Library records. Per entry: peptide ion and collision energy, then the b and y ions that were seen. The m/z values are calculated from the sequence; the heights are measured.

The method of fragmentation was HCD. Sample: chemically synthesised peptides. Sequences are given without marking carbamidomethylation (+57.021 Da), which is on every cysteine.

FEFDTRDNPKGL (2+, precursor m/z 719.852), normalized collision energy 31
ion 277.118: 0.81 b2; ion 317.218: 0.13 y3
ion 414.271: 0.20 y4; ion 450.749: 0.10 y8^2
ion 513.220: 0.09 b8^2; ion 581.796: 0.11 y10^2
ion 625.794: 0.16 b10^2; ion 646.318: 0.10 y11^2
ion 654.304: 0.35 b11^2; ion 796.362: 0.07 b6
ion 900.490: 0.27 y8; ion 911.389: 0.20 b7
ion 1015.517: 0.18 y9; ion 1025.432: 1.00 b8
ion 1162.585: 0.41 y10

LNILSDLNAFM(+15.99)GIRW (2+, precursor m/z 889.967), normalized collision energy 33
ion 205.097: 0.24 y1; ion 228.134: 1.00 b2
ion 341.218: 0.41 b3; ion 361.198: 0.13 y2
ion 531.304: 0.11 y4; ion 678.339: 0.07 y5
ion 825.408: 0.08 y6; ion 896.445: 0.08 y7
ion 1010.488: 0.13 y8; ion 1123.572: 0.10 y9
ion 1238.599: 0.07 y10; ion 1325.631: 0.29 y11
ion 1438.715: 0.13 y12

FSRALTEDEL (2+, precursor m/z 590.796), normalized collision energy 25
ion 132.102: 0.71 y1; ion 235.108: 0.09 b2
ion 261.145: 0.07 y2; ion 376.171: 0.16 y3
ion 391.209: 0.12 b3; ion 460.727: 0.55 b8^2
ion 462.246: 0.10 b4; ion 525.249: 0.75 b9^2
ion 575.330: 0.69 b5; ion 606.262: 0.14 y5
ion 676.378: 0.42 b6; ion 805.420: 0.61 b7
ion 920.447: 0.97 b8; ion 1033.516: 0.06 y9
ion 1049.490: 1.00 b9

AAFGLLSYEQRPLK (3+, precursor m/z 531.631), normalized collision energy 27
ion 143.081: 0.18 b2; ion 147.113: 0.02 y1
ion 290.150: 0.02 b3; ion 347.171: 0.02 b4
ion 357.250: 0.03 y3; ion 460.255: 0.01 b5
ion 467.261: 0.03 y7^2; ion 510.777: 0.15 y8^2
ion 513.351: 0.01 y4; ion 567.319: 0.30 y9^2
ion 623.861: 0.19 y10^2; ion 641.409: 0.04 y5
ion 652.372: 0.79 y11^2; ion 725.906: 1.00 y12^2
ion 761.425: 0.13 y13^2; ion 770.452: 0.04 y6
ion 933.515: 0.04 y7; ion 1020.547: 0.08 y8
ion 1133.631: 0.02 y9

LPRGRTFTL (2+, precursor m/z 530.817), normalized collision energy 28
ion 132.102: 0.05 y1; ion 233.150: 0.08 y2
ion 290.688: 0.02 b5^2; ion 341.211: 0.03 b6^2
ion 367.245: 0.02 b3; ion 414.746: 0.02 b7^2
ion 425.748: 0.06 y7^2; ion 465.269: 0.07 b8^2
ion 474.275: 1.00 y8^2; ion 694.388: 0.06 y6

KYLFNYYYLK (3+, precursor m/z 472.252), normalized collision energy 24
ion 147.113: 0.30 y1; ion 212.134: 0.06 y3^2
ion 260.197: 0.26 y2; ion 292.166: 0.04 b2
ion 293.665: 0.07 y4^2; ion 333.684: 0.03 b5^2
ion 375.197: 0.12 y5^2; ion 405.250: 0.44 b3
ion 423.260: 1.00 y3; ion 432.219: 0.02 y6^2
ion 552.318: 0.36 b4; ion 586.324: 0.83 y4
ion 666.361: 0.28 b5; ion 749.387: 0.34 y5
ion 829.424: 0.17 b6; ion 863.430: 0.08 y6
ion 992.488: 0.02 b7

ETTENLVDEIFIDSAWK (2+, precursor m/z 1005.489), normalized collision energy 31
ion 147.113: 0.08 y1; ion 231.098: 0.22 b2
ion 332.145: 0.08 b3; ion 333.192: 0.29 y2
ion 404.229: 0.15 y3; ion 461.188: 0.09 b4
ion 491.261: 0.41 y4; ion 575.231: 0.12 b5
ion 606.288: 0.47 y5; ion 688.315: 0.25 b6
ion 719.372: 0.32 y6; ion 787.383: 0.06 b7
ion 866.441: 0.67 y7; ion 902.410: 0.03 b8
ion 979.525: 0.26 y8; ion 1031.453: 0.04 b9
ion 1108.567: 0.25 y9; ion 1144.537: 0.01 b10
ion 1223.594: 1.00 y10; ion 1322.663: 0.77 y11
ion 1435.747: 0.17 y12; ion 1549.790: 0.13 y13

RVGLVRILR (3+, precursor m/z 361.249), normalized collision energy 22
ion 175.119: 0.37 y1; ion 288.203: 0.20 y2
ion 313.198: 0.18 b3; ion 341.230: 0.48 b6^2
ion 397.772: 0.13 b7^2; ion 401.287: 0.42 y3
ion 413.785: 0.28 y7^2; ion 426.282: 0.92 b4
ion 454.314: 0.75 b8^2; ion 463.319: 1.00 y8^2
ion 525.351: 0.15 b5

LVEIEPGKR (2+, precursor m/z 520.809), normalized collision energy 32
ion 175.119: 0.09 y1; ion 213.160: 0.38 b2
ion 229.148: 0.02 y4^2; ion 342.202: 0.20 b3
ion 350.211: 0.03 y6^2; ion 360.235: 0.01 y3
ion 414.732: 0.12 y7^2; ion 455.286: 0.02 b4
ion 457.288: 0.62 y4; ion 464.267: 0.14 y8^2
ion 586.331: 0.29 y5; ion 699.415: 0.38 y6
ion 828.457: 1.00 y7; ion 927.526: 0.10 y8

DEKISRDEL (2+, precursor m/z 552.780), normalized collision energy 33
ion 132.102: 0.24 y1; ion 245.077: 0.08 b2
ion 373.172: 0.07 b3; ion 430.745: 0.32 y7^2
ion 486.256: 0.16 b4; ion 487.233: 0.10 b8^2
ion 495.267: 0.06 y8^2; ion 532.273: 0.07 y4
ion 619.305: 0.77 y5; ion 732.389: 1.00 y6
ion 860.484: 0.28 y7

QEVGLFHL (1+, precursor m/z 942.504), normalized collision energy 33
ion 258.108: 0.18 b2; ion 269.161: 1.00 y2
ion 357.177: 0.07 b3; ion 414.198: 0.09 b4
ion 416.229: 0.37 y3; ion 586.335: 0.22 y5
ion 685.403: 0.15 y6; ion 811.410: 0.10 b7

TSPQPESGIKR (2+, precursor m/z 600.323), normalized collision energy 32
ion 175.119: 0.04 y1; ion 189.087: 0.05 b2
ion 393.727: 0.10 y7^2; ion 414.198: 0.03 b4
ion 457.756: 0.01 y8^2; ion 473.319: 0.01 y4
ion 506.283: 0.57 y9^2; ion 549.799: 0.06 y10^2
ion 560.352: 0.05 y5; ion 689.394: 0.02 y6
ion 786.447: 1.00 y7; ion 914.505: 0.05 y8
ion 1011.558: 0.13 y9

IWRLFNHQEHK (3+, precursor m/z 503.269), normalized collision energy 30
ion 147.113: 0.39 y1; ion 284.172: 0.35 y2
ion 300.171: 0.04 b2; ion 339.670: 0.20 y5^2
ion 396.691: 0.04 y6^2; ion 413.214: 0.11 y3
ion 456.272: 0.13 b3; ion 484.267: 0.24 b7^2
ion 541.273: 0.22 y4; ion 548.296: 0.35 b8^2
ion 569.356: 0.07 b4; ion 604.818: 0.33 y9^2
ion 612.817: 0.50 b9^2; ion 678.332: 0.17 y5
ion 681.347: 0.37 b10^2; ion 697.857: 1.00 y10^2
ion 716.424: 0.17 b5; ion 792.375: 0.07 y6
ion 830.467: 0.67 b6; ion 967.526: 0.20 b7
ion 1052.527: 0.04 y8; ion 1095.585: 0.09 b8
ion 1224.627: 0.22 b9